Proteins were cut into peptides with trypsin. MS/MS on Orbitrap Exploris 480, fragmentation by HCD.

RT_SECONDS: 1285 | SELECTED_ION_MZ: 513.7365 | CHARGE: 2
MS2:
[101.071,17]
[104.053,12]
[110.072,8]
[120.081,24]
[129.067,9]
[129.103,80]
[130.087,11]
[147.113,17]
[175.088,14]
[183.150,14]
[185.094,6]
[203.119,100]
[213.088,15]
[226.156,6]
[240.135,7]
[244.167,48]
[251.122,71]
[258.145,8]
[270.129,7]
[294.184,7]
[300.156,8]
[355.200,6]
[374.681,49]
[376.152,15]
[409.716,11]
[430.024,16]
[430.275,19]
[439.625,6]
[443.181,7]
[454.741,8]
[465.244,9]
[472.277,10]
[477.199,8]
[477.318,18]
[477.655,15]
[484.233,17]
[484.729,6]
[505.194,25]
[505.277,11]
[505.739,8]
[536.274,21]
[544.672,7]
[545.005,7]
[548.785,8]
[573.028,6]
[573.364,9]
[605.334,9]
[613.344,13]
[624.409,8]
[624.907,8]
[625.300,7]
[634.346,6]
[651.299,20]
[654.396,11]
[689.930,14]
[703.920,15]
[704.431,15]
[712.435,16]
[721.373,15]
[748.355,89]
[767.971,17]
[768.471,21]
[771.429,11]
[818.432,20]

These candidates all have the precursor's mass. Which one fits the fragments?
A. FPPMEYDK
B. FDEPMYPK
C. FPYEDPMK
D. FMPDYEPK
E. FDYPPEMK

Answer: D
How many b and y ions does each candidate match? 1 for A, 2 for B, 1 for C, 6 for D and 1 for E.

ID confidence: 98%
Peaks accounted for: {"y1": 147.113, "y2": 244.167, "y4": 536.274, "y5": 651.299, "y6": 748.355, "y6²⁺": 374.681, "y1-H2O": 129.103, "y1-NH3": 130.087, "y2-H2O": 226.156, "y3-H2O": 355.200, "a2": 251.122, "int PDY": 376.152, "int PDYE": 505.194, "imm(M)": 104.053, "imm(F)": 120.081}